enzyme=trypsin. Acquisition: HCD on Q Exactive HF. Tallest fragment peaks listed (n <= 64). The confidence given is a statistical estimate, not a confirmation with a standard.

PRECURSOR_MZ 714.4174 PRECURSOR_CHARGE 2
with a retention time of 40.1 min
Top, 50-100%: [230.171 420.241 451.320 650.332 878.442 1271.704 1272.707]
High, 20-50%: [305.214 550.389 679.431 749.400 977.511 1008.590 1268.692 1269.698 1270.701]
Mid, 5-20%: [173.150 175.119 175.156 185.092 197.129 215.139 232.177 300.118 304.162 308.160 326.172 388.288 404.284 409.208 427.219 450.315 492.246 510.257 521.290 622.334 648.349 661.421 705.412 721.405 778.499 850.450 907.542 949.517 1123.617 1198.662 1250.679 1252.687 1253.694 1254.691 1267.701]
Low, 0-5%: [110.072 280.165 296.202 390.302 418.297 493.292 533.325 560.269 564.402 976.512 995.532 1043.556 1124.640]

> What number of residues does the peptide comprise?
Length: 7 residues.

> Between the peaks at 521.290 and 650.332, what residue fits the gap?
The distance between the peaks is 129.042, which fits the residue mass of glutamate (E), 129.043.

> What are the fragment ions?
451.320,y1
550.389,y2
679.431,y3
778.499,y4
907.542,y5
1008.590,y6
420.241,b1
521.290,b2
650.332,b3
749.400,b4
878.442,b5
977.511,b6
661.421,y3-H2O
493.292,a2
622.334,a3
721.405,a4
850.450,a5
949.517,a6
705.412,prec-H2O^2
305.214,intact tag

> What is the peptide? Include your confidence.
(+304.21)-DTEVEVK(+304.21)
P(correct): 0.99

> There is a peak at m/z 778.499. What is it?
Ion y4 is the peak at m/z 778.499: the last 4 residues (VEVK), charge 1+.

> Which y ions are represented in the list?
y1, y2, y3, y4, y5 and y6.